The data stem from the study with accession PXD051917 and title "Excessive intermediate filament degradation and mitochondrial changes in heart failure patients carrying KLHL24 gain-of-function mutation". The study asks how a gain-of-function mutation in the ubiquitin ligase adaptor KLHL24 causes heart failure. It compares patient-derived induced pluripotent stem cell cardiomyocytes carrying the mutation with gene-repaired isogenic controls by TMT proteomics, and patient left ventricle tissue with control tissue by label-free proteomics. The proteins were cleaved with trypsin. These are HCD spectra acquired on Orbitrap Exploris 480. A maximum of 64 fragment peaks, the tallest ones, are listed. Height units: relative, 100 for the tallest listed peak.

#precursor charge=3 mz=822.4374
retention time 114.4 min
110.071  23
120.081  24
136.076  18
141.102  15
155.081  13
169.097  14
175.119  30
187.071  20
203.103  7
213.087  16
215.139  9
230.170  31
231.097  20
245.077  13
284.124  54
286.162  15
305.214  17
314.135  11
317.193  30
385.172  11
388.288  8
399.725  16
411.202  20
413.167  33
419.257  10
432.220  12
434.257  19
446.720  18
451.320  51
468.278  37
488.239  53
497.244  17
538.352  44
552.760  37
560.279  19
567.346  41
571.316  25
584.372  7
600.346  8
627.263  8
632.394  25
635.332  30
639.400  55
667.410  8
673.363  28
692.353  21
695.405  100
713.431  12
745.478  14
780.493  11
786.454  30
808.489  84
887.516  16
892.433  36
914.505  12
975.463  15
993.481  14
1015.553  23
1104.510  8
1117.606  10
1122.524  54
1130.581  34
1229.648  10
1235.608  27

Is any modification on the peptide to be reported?
Yes, modified as follows: a TMTpro tag on the N-terminus and a TMTpro tag on K17.

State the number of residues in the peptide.
Peptide length = 17 residues.

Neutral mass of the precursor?
Computed: 2464.290 Da. Method: (m/z − 1.00728) × 3.

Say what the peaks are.
451.320 y1+, 538.352 y2+, 639.400 y3+, 887.516 y5+, 1117.606 y7+, 419.257 b1+, 635.332 b3+, 692.353 b4+, 892.433 b6+, 993.481 b7+, 1122.524 b8+, 1235.608 b9+, 975.463 b7-H2O+, 1104.510 b8-H2O+, 120.081 Imm-F, 305.214 intact tag

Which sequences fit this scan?
[+304.2071]-NSEGEATELITETFTSK[+304.2071]
Conf.: confident

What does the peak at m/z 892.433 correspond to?
mz=892.433; ion=b6+; description=the first 6 residues (NSEGEA), charge 1+